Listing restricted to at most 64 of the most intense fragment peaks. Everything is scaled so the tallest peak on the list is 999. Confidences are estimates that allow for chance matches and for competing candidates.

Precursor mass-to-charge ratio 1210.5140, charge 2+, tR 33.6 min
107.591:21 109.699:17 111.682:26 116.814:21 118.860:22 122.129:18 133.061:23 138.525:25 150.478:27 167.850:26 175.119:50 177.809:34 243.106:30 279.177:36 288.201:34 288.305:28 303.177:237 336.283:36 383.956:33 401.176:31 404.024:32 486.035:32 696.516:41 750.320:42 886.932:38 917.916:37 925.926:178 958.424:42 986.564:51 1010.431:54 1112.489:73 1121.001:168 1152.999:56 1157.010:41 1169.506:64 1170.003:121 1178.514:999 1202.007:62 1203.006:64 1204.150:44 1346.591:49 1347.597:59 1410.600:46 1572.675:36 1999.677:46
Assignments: [(1178.514, "precursor-CH4SO^2"), (303.177, "y3"), (1121.001, "y20-CH4SO^2"), (1202.007, "precursor-NH3^2"), (1347.597, "y13-CH4SO 13C"), (1152.999, "y20^2"), (1010.431, "b8"), (175.119, "y1"), (1346.591, "y13-CH4SO"), (1410.600, "y13"), (750.320, "y7"), (401.176, "y4-NH3")]
Leading candidate: DQFDQYGRPEVSM[Oxidation]TMNSDGAR 0.85 or DQFDQYGRPEVSMTM[Oxidation]NSDGAR 0.05
Chemical formula: C98H150N30O38S2
Theoretical neutral mass: 2419.0169 Da

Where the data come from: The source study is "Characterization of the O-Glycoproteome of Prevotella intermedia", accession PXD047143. The analysed material came from Prevotella intermedia ATCC 25611 = DSM 20706. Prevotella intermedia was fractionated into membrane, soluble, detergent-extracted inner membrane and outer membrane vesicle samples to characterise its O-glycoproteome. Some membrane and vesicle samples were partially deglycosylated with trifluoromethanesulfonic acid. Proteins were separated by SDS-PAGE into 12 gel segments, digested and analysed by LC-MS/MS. enzyme=trypsin. Analysis was carried out on Orbitrap Fusion Lumos.